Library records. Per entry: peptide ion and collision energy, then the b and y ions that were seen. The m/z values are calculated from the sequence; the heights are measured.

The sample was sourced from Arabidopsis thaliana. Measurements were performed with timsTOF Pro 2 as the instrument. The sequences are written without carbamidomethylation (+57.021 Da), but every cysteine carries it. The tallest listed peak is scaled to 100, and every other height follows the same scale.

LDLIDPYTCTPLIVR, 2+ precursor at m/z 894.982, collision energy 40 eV
    1447.761 | 84 [y12]
    1219.650 | 88 [y10]
    1122.598 | 57 [y9]
    959.534 | 76 [y8]
    597.408 | 100 [y5]
    570.313 | 23 [b5]
    455.286 | 99 [b4]
    342.202 | 92 [b3]
    229.118 | 100 [b2]

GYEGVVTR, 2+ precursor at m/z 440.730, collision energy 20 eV
    660.367 | 100 [y6]
    531.325 | 86 [y5]
    506.225 | 15 [b5]
    474.303 | 8 [y4]
    407.156 | 32 [b4]
    375.235 | 57 [y3]
    350.135 | 28 [b3]

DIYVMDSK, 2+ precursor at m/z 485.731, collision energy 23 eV
    742.344 | 63 [y6]
    579.281 | 30 [y5]
    480.212 | 100 [y4]
    392.182 | 47 [b3]
    349.172 | 18 [y3]
    234.145 | 19 [y2]

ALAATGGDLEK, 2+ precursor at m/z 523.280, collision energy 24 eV
    899.447 | 64 [b10]
    861.431 | 62 [y9]
    790.394 | 47 [y8]
    719.357 | 100 [y7]
    657.320 | 78 [b8]
    618.309 | 56 [y6]
    561.288 | 60 [y5]
    485.272 | 76 [b6]
    389.239 | 80 [y3]
    327.203 | 79 [b4]
    256.166 | 12 [b3]

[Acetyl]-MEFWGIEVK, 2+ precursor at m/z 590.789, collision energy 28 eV
    1007.520 | 69 [y8]
    878.477 | 69 [y7]
    731.409 | 71 [y6]
    693.270 | 27 [b5]
    636.249 | 71 [b4]
    545.329 | 84 [y5]
    450.169 | 100 [b3]
    375.224 | 60 [y3]